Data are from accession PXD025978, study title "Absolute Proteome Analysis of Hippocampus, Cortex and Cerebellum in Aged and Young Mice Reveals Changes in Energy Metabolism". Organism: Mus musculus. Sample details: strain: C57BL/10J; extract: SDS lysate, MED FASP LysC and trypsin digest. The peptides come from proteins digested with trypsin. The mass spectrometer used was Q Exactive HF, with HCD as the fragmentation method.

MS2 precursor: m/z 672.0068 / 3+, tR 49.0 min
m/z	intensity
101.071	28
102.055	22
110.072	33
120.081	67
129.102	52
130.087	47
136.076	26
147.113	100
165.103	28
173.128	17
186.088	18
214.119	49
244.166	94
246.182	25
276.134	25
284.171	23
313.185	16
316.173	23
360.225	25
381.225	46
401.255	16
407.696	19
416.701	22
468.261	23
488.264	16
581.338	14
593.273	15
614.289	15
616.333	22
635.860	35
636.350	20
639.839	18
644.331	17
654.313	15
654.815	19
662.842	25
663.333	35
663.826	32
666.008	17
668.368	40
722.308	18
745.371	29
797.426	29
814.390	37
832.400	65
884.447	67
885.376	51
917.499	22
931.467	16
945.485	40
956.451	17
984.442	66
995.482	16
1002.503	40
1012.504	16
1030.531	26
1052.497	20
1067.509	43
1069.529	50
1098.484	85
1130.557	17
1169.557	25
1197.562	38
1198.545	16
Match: MRSIQESLGQSESLSPHK (99%)
Molecular formula: C83H140N26O30S
Calculated mass: 2012.9949 Da
Error: +1.8 ppm
Cleavages seen: 14 of 17
Measured neutral mass: 2012.999 Da
Order not fixed by the main ion series: M1-I4
Annotated peaks: 147.113 (y1), 284.171 (y2), 381.225 (y3), 468.261 (y4), 581.338 (y5), 668.368 (y6), 797.426 (y7), 884.447 (y8), 1012.504 (y9), 1069.529 (y10), 488.264 (b4), 616.333 (b5), 745.371 (b6), 832.400 (b7), 416.701 (b7(2+)), 945.485 (b8), 1002.503 (b9), 1130.557 (b10), 129.102 (y1-18), 130.087 (y1-17), 995.482 (y9-17), 1052.497 (y10-17), 814.390 (b7-18), 407.696 (b7-18(2+)), 666.008 (prec-18(3+)), 186.088 (internal GQ), 101.071 (imm Q), 102.055 (imm E), 110.072 (imm H)